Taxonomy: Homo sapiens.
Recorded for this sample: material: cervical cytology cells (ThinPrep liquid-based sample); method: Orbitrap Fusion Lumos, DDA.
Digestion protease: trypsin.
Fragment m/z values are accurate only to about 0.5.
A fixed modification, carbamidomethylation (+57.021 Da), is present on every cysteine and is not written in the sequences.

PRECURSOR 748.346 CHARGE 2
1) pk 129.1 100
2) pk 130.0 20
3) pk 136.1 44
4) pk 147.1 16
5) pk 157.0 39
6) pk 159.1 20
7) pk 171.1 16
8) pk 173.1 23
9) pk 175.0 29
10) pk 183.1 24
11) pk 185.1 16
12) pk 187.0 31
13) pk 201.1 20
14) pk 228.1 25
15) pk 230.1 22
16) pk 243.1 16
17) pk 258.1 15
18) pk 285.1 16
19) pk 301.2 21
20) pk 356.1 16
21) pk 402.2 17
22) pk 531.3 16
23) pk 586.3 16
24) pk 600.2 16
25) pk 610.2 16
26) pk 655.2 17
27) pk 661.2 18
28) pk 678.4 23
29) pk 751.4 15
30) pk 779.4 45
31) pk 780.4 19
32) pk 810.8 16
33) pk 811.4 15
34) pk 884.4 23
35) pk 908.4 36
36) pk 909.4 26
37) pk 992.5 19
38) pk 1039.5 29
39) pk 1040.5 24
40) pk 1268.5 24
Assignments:
175.0,y(1) +R
402.2,y(3) +NI
531.3,y(4) +E
678.4,y(5) +F
779.4,y(6) +T
908.4,y(7) +E
1039.5,y(8) +M
1268.5,y(11) +GGD
157.0,b(2) +GV
228.1,b(3) +A
285.1,b(4) +G
129.1,a(2)
780.4,y(6) M+1
909.4,y(7) M+1
1040.5,y(8) M+1
Putative IDs: {"GVAGGDMETFENIR": "very strong, 99%"}
Chemical formula: C62H98N18O23S
Matched intensity: 49%
Bonds covered: 10 of 13
Observed mass: 1494.677 Da
Residues the ladder does not order: G1-V2, G5-D6, N12-I13